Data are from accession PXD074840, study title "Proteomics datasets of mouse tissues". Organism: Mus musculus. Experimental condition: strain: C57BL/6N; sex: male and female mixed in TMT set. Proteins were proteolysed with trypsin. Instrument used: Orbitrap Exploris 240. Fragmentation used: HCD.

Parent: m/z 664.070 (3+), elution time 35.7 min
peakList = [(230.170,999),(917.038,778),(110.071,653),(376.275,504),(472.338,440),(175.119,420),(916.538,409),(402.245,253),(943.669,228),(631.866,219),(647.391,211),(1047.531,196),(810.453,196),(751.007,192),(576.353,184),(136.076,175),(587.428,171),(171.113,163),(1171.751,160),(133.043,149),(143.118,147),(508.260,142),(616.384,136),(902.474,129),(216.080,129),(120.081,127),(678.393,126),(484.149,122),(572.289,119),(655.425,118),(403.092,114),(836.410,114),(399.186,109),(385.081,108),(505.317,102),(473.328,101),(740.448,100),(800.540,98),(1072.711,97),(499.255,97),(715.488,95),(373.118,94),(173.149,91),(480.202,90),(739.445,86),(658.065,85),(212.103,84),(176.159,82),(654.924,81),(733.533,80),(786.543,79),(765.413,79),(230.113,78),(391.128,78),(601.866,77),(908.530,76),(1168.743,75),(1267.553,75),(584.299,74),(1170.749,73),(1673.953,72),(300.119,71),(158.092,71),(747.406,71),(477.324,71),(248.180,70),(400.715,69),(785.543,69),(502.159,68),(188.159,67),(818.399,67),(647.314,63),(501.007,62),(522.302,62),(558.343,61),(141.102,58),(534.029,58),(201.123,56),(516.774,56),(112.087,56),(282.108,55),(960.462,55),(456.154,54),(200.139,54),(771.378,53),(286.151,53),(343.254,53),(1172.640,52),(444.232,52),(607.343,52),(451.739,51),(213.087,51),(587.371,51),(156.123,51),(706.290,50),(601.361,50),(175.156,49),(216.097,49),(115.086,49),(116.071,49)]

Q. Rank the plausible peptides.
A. (+42.01)-TSC(+57.02)VAK(+229.16)EPIK(+229.16)K(+229.16)
Chance of being right: 99%

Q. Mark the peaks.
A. 376.275 [y1 +K(+229.16)], 733.533 [y2 +K(+229.16)], 943.669 [y4 +PI], 472.338 [y4^2], 1072.711 [y5 +E], 715.488 [y6^2 +K(+229.16)], 751.007 [y7^2 +A], 800.540 [y8^2 +V], 534.029 [y8^3], 587.371 [y9^3 +C(+57.02)], 616.384 [y10^3 +S], 391.128 [b3 +(+42.01)-TSC(+57.02)], 1047.531 [b7], 213.087 [b2-H2O], 373.118 [b3-H2O], 116.071 [a1], 658.065 [precursor-H2O^3], 133.043 [imm C(cam)], 230.170 [cleaved tag]